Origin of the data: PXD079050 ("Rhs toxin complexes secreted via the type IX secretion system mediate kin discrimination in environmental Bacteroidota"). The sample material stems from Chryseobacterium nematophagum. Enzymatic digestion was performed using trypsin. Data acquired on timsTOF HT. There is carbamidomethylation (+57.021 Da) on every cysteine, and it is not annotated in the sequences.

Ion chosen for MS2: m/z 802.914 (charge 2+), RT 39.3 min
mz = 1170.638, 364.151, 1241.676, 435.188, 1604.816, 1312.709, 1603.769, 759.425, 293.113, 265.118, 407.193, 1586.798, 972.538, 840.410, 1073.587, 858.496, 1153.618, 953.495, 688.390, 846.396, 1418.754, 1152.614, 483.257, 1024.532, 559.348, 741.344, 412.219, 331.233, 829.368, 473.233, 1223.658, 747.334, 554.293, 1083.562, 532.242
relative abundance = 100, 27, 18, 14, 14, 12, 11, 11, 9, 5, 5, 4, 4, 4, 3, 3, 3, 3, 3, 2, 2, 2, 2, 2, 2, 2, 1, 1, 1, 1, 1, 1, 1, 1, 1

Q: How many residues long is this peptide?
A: The peptide has 15 residues.

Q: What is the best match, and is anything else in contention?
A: YEAAPTNVAEEVIAK (firm, 99%)

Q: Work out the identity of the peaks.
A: 265.118 a2; 293.113 b2; 331.233 y3; 364.151 b3; 407.193 a4; 412.219 int. PTNV; 435.188 b4; 483.257 int. PTNVA; 532.242 b5; 559.348 y5; 688.390 y6; 747.334 b7; 759.425 y7; 829.368 b8-NH3; 846.396 b8; 858.496 y8; 972.538 y9; 1073.587 y10; 1153.618 y11-NH3; 1170.638 y11; 1223.658 y12-H2O; 1241.676 y12; 1312.709 y13; 1604.816 parent

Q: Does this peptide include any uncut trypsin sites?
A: Zero.

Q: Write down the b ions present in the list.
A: b2, b3, b4, b5, b7 and b8.